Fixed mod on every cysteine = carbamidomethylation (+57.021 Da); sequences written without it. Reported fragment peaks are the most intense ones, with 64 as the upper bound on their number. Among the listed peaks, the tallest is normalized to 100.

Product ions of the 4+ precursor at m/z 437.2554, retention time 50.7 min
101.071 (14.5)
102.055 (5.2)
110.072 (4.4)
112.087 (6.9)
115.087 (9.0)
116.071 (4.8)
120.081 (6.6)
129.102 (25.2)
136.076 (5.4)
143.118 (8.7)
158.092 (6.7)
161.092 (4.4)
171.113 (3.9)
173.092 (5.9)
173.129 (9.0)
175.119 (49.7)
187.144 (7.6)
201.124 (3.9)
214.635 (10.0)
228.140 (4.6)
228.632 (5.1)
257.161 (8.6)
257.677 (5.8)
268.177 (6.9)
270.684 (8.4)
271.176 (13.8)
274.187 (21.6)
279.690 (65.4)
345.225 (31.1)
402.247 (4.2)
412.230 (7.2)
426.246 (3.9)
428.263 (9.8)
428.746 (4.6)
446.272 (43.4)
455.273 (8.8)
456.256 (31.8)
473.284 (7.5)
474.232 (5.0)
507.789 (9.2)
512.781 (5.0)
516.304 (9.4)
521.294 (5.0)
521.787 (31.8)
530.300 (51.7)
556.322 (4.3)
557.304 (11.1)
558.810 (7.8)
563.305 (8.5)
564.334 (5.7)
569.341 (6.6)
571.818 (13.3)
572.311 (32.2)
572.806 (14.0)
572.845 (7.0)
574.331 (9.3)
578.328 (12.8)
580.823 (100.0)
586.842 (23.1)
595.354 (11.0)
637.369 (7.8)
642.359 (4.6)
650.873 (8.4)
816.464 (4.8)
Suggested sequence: KRSTITSREIQTAVR (99%)
Chemical formula: C72H132N26O24
Calculated monoisotopic mass: 1744.9908 Da
Stretches of unproven order: K1-T4, T6-R8
Ions assigned:
101.071 (14.5) imm. Q
102.055 (5.2) imm. E
110.072 (4.4) unassigned
112.087 (6.9) imm. R-NH3
115.087 (9.0) unassigned
116.071 (4.8) unassigned
120.081 (6.6) unassigned
129.102 (25.2) unassigned
136.076 (5.4) unassigned
143.118 (8.7) int. AV-CO
158.092 (6.7) y1-NH3
161.092 (4.4) unassigned
171.113 (3.9) int. AV
173.092 (5.9) int. TA
173.129 (9.0) unassigned
175.119 (49.7) y1
187.144 (7.6) unassigned
201.124 (3.9) unassigned
214.635 (10.0) y4-H2O 2+
228.140 (4.6) b4-H2O 2+
228.632 (5.1) b4-NH3 2+
257.161 (8.6) y2-NH3
257.677 (5.8) unassigned
268.177 (6.9) b2-NH3
270.684 (8.4) unassigned
271.176 (13.8) unassigned
274.187 (21.6) y2
279.690 (65.4) unassigned
345.225 (31.1) y3
402.247 (4.2) unassigned
412.230 (7.2) unassigned
426.246 (3.9) unassigned
428.263 (9.8) y4-H2O
428.746 (4.6) unassigned
446.272 (43.4) y4
455.273 (8.8) b4-H2O
456.256 (31.8) b4-NH3
473.284 (7.5) b4
474.232 (5.0) int. TSRE
507.789 (9.2) unassigned
512.781 (5.0) unassigned
516.304 (9.4) unassigned
521.294 (5.0) b9-H2O 2+
521.787 (31.8) b9-NH3 2+
530.300 (51.7) b9 2+
556.322 (4.3) y5-H2O
557.304 (11.1) y5-NH3
558.810 (7.8) unassigned
563.305 (8.5) unassigned
564.334 (5.7) unassigned
569.341 (6.6) b5-NH3
571.818 (13.3) y10-H2O 2+
572.311 (32.2) y10-NH3 2+
572.806 (14.0) unassigned
572.845 (7.0) unassigned
574.331 (9.3) y5
578.328 (12.8) b10-NH3 2+
580.823 (100.0) y10 2+
586.842 (23.1) b10 2+
595.354 (11.0) unassigned
637.369 (7.8) y11 2+
642.359 (4.6) b11-NH3 2+
650.873 (8.4) b11 2+
816.464 (4.8) y7

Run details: Taxonomy: Homo sapiens. Conditions of this sample: method: Q Exactive, nanoUPLC C18, data-dependent MS/MS; material: archaeological dental calculus; extract: FASP tryptic peptides. How were the ions fragmented? By HCD.